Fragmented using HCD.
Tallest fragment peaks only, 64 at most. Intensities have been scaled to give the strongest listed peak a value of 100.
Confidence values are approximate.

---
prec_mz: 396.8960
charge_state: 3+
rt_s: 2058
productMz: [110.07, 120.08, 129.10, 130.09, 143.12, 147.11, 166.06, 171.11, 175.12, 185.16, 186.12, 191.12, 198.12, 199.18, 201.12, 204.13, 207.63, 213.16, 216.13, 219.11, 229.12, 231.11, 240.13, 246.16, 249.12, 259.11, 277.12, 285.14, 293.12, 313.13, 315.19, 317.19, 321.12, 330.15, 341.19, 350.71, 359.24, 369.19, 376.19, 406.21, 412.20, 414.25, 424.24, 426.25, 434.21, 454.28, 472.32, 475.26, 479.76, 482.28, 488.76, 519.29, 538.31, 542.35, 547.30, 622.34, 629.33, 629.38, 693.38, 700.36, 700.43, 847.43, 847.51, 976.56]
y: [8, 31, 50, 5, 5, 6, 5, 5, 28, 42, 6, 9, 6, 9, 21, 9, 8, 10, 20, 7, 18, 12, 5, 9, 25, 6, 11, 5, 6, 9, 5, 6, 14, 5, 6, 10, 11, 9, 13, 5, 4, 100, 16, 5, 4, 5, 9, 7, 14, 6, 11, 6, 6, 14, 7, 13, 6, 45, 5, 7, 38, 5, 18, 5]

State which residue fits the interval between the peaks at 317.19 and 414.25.
The gap comes to 97.06. The residue that fits is proline (P), residue mass 97.05.

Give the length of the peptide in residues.
Peptide length = 11 residues.

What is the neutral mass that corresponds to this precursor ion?
M = (m/z − 1.00728) × 3 = 1187.666 Da.

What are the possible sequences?
#1 IVEFASKPAAR (almost certain, 99%)

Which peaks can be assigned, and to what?
120.08  immonium F
175.12  y1
185.16  a2
191.12  internal-FA-CO
198.12  internal-SK-H2O
201.12  internal-VE-CO
207.63  y4^2
213.16  b2
216.13  internal-SK
219.11  internal-FA
229.12  internal-VE
240.13  internal-PAA
246.16  y2
249.12  internal-EF-CO
259.11  internal-EF-H2O
277.12  internal-EF
315.19  y6^2
317.19  y3
350.71  y7^2
414.25  y4
424.24  y8^2
479.76  y9-H2O^2
488.76  y9^2
629.33  b6-H2O

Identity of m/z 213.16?
That peak, m/z 213.16, is b2: the first 2 residues (IV), charge 1+.

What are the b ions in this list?
b2.

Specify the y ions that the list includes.
y1, y2, y3, y4, y6, y7, y8 and y9.